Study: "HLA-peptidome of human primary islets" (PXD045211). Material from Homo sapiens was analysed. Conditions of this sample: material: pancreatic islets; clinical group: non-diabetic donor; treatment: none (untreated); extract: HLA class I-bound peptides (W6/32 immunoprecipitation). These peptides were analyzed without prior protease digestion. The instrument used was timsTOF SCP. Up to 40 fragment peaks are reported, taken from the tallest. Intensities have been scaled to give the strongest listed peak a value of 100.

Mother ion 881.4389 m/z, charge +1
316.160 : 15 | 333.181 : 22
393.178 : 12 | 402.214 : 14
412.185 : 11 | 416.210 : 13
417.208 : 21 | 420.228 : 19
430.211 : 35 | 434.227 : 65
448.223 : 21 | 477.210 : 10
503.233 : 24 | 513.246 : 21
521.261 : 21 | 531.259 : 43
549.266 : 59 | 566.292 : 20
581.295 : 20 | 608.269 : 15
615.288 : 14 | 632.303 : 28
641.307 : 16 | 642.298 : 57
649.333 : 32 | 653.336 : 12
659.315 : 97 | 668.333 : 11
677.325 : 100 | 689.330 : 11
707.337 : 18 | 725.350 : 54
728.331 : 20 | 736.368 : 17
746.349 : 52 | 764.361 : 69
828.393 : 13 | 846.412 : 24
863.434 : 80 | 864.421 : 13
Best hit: GVGSFTQSV (confidence 99%)
Calculated mass: 880.4290 Da | Precursor mass error: +2.9 ppm | Bond coverage: 7 of 8 | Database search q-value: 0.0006 | Species: Homo sapiens
Assignments:
ion	m/z
y(3)	333.181
int GSFT	393.178
y(4)-H2O	416.210
y(4)-NH3	417.208
a(5)	420.228
b(5)-H2O	430.211
y(4)	434.227
b(5)	448.223
b(6)-H2O	531.259
b(6)	549.266
y(5)	581.295
a(7)	649.333
b(7)-H2O	659.315
y(6)	668.333
b(7)	677.325
y(7)-H2O	707.337
y(7)	725.350
a(8)	736.368
b(8)-H2O	746.349
b(8)	764.361
p-H2O	863.434
p-NH3	864.421